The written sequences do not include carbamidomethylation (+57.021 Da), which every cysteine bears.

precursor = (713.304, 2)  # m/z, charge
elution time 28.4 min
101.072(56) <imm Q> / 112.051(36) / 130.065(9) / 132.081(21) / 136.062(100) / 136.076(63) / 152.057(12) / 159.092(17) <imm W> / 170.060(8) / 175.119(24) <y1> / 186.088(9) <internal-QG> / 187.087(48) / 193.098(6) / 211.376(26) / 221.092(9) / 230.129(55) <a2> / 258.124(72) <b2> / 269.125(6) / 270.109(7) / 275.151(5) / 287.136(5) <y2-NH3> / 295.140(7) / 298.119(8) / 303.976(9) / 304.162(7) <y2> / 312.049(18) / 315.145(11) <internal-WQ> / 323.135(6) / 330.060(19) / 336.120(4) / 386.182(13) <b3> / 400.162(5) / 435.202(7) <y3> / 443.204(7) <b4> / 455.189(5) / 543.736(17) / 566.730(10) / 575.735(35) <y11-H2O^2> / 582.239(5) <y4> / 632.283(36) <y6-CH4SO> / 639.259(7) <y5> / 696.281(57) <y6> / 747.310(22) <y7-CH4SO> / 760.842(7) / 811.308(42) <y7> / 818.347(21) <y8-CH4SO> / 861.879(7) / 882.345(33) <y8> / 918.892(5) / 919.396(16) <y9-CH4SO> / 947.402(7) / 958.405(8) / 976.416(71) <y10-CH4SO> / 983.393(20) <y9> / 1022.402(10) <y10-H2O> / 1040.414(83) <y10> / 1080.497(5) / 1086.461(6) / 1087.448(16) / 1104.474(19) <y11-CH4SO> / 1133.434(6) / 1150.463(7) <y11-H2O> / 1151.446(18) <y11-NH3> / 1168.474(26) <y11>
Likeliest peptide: AWQGTADGGM(+15.99)MER, likely or AWQGTADGGMM(+15.99)ER, unlikely
Organism: Mus musculus | Observed mass: 1424.593 Da

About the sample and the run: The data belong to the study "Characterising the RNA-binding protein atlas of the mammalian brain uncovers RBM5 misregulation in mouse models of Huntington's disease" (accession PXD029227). Organism(s): Mus musculus. The proteins had been digested by trypsin. Fragmentation was done with HCD.